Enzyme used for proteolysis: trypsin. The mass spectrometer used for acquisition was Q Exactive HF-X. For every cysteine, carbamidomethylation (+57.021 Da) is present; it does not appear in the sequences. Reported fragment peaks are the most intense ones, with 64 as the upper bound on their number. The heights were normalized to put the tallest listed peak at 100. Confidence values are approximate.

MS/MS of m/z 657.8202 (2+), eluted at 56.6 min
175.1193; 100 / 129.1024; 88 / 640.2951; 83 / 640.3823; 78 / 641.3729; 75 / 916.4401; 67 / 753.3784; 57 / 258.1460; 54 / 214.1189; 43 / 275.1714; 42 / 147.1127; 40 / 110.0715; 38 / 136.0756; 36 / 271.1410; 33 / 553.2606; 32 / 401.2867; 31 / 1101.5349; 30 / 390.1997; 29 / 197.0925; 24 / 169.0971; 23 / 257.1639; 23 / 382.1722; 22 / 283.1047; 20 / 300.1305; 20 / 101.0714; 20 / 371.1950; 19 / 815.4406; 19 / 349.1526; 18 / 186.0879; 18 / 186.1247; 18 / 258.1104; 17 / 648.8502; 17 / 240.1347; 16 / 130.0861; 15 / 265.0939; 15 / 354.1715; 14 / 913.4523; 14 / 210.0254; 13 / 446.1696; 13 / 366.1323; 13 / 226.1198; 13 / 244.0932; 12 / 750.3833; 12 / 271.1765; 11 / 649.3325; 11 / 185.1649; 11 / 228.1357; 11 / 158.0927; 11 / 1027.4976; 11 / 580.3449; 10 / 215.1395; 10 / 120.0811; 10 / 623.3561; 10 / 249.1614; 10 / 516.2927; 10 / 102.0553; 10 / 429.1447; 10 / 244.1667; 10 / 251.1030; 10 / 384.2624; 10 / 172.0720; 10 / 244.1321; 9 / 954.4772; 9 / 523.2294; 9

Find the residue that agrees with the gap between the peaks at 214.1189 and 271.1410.
The separation is 57.0221, consistent with glycine (G) at residue mass 57.0215.

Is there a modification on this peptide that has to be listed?
Modifications to report: none.

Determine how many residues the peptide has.
It contains 11 residues.

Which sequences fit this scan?
#1 VNGQYISYDQK | 0.99

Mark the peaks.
{"101.0714": "immonium Q", "129.1024": "y1-H2O", "130.0861": "y1-NH3", "136.0756": "immonium Y", "147.1127": "y1", "186.1247": "a2", "197.0925": "b2-NH3", "214.1189": "b2", "258.1460": "y2-NH3", "271.1410": "b3", "275.1714": "y2", "300.1305": "internal NGQ", "349.1526": "internal GQY", "366.1323": "internal SYD", "382.1722": "b4-NH3", "390.1997": "y3", "553.2606": "y4", "640.2951": "y5", "753.3784": "y6", "916.4401": "y7", "1101.5349": "y9"}